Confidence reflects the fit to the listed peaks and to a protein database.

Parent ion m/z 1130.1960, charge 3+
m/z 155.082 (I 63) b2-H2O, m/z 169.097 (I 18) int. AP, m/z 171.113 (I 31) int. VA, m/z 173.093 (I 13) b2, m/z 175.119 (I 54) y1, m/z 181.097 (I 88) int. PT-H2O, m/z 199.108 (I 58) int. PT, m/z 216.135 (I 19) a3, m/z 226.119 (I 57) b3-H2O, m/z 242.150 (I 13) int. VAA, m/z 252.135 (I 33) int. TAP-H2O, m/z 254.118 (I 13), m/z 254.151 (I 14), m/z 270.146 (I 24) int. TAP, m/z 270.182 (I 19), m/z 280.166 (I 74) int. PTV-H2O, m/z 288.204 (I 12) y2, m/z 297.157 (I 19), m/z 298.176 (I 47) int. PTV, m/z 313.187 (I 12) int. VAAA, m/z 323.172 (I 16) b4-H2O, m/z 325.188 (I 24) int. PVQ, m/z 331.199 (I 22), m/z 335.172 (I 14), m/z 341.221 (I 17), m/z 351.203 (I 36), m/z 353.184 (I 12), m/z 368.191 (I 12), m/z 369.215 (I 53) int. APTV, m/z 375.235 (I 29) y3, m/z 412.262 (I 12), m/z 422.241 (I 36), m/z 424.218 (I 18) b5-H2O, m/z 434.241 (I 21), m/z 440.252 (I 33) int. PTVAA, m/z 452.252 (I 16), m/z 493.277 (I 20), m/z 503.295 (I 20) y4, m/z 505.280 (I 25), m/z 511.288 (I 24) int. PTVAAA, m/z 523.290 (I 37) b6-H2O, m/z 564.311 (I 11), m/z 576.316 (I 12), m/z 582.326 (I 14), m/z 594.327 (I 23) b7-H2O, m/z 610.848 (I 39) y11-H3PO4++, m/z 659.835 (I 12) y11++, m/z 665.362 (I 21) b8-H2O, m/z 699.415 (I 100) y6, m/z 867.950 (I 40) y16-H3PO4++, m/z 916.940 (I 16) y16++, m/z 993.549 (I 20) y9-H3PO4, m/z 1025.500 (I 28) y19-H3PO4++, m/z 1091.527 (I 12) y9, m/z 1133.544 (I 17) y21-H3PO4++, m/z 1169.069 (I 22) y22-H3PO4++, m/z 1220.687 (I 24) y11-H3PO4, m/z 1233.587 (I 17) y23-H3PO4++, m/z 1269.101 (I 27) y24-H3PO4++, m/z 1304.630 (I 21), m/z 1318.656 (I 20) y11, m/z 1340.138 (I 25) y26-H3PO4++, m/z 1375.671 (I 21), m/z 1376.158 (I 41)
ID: ATAPTVAAAAEATDEADAEQADARPQS(ph)PVQSIR
Confidence: 99%
Alternative assignments: none found
Molecular formula: C136H223N42O57P
From protein: Oxysterol binding protein 1 (NCU00579, V5IQK7)
Observed mass: 3387.566 Da
Stretches of unproven order: A1-T2, A3-D17, A18-D22, A23-R24, P25-S27, P28-V29

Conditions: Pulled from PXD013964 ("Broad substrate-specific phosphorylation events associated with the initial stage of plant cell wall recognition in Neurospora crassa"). Sample from Neurospora crassa. Mycelia lysed, reduced, alkylated, trypsin digested, C18 desalted; 200 µg peptides enriched for phosphopeptides by Fe3+-NTA IMAC; label-free LC-MS/MS on Q Exactive (HF) for global and phospho-proteome. Protease for the digest: trypsin.